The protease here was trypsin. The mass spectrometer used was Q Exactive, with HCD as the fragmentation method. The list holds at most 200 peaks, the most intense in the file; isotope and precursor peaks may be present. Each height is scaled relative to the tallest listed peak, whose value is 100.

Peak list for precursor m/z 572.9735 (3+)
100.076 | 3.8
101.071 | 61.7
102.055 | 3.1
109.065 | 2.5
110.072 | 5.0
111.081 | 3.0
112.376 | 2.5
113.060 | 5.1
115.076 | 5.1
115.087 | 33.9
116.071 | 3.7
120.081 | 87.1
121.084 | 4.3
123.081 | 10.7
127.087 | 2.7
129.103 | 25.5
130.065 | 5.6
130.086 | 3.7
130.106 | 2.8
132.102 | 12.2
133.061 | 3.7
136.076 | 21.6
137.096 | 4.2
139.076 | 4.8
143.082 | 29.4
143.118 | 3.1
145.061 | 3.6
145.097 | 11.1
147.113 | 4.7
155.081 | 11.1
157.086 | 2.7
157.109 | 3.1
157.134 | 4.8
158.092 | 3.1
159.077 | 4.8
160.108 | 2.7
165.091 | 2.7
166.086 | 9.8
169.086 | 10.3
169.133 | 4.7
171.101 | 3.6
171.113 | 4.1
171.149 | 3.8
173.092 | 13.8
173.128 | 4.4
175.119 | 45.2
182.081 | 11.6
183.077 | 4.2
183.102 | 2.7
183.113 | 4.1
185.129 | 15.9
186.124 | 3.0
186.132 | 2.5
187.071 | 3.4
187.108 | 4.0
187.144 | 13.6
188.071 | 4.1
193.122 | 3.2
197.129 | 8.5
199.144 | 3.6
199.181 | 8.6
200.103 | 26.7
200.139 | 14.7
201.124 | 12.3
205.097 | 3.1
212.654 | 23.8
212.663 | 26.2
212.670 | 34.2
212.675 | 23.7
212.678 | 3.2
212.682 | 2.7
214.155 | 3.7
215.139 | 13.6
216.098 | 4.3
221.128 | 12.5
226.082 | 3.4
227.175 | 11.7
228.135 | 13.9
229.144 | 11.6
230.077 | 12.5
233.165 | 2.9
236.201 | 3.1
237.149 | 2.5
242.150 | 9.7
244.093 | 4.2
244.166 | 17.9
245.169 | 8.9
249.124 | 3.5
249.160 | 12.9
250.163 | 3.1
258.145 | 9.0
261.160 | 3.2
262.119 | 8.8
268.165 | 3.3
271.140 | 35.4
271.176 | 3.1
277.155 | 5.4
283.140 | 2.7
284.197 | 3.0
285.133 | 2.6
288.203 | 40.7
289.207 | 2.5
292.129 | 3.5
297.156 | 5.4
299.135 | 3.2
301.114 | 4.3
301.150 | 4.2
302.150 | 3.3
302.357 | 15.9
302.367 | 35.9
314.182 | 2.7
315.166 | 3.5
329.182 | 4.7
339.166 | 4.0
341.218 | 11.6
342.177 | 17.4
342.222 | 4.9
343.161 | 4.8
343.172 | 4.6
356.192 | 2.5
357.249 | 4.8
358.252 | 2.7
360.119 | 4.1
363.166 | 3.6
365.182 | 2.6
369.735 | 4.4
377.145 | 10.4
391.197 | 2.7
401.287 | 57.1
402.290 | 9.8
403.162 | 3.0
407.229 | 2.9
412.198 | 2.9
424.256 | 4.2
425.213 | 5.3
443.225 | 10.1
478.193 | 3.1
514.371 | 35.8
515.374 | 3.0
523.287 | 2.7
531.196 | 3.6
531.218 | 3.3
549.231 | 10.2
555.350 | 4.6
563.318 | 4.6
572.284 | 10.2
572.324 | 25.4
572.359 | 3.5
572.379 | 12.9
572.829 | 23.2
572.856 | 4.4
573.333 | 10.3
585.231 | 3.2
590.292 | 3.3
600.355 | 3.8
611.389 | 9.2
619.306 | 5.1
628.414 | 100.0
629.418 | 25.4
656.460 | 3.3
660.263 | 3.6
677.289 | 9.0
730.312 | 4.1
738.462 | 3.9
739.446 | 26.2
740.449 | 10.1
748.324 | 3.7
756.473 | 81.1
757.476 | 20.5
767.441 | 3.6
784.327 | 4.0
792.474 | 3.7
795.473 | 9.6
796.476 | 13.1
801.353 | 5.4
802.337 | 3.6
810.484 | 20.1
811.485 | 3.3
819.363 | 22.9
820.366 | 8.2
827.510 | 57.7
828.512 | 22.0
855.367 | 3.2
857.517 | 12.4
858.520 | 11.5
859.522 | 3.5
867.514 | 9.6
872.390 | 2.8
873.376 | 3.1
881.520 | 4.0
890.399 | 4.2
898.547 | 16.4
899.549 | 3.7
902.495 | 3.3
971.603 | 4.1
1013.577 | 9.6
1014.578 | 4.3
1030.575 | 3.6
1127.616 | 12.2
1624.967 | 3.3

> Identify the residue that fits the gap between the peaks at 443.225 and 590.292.
Observed 147.067, residue mass 147.068, matched to phenylalanine (F).

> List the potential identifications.
1) AAQATFNDAAQNLILR	secure

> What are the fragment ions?
101.07: Imm-Q
115.09: a2
120.08: Imm-F
121.08: Imm-F M+1
143.08: b2
145.10: internal AT-CO
155.08: internal AT-H2O
157.11: y1-H2O
158.09: y1-NH3
159.08: internal DA-CO
173.09: internal AT
175.12: y1
187.07: internal DA
199.18: internal LI-CO
200.10: internal AQ
200.14: internal NL-CO
221.13: internal TF-CO
227.18: internal LI
228.14: internal NL
230.08: internal ND
249.12: internal TF
262.12: internal FN
271.14: b3
271.18: y2-NH3
283.14: internal QAT-H2O
288.20: y2
289.21: y2 M+1
301.11: internal NDA
301.15: internal QAT
314.18: a4
341.22: internal NLI
342.18: b4
342.22: internal NLI M+1
356.19: internal QNL
363.17: internal TFN
377.15: internal FND
401.29: y3
402.29: y3 M+1
425.21: b5-H2O
443.23: b5
478.19: internal TFND
514.37: y4
515.37: y4 M+1
590.29: b6
611.39: y5-NH3
628.41: y5
629.42: y5 M+1
739.45: y6-NH3
740.45: y6-NH3 M+1
756.47: y6
757.48: y6 M+1
801.35: b8-H2O
802.34: b8-NH3
810.48: y7-NH3
811.49: y7-NH3 M+1
819.36: b8
820.37: b8 M+1
827.51: y7
828.51: y7 M+1
872.39: b9-H2O
873.38: b9-NH3
881.52: y8-NH3
890.40: b9
898.55: y8
899.55: y8 M+1
1013.58: y9
1014.58: y9 M+1
1127.62: y10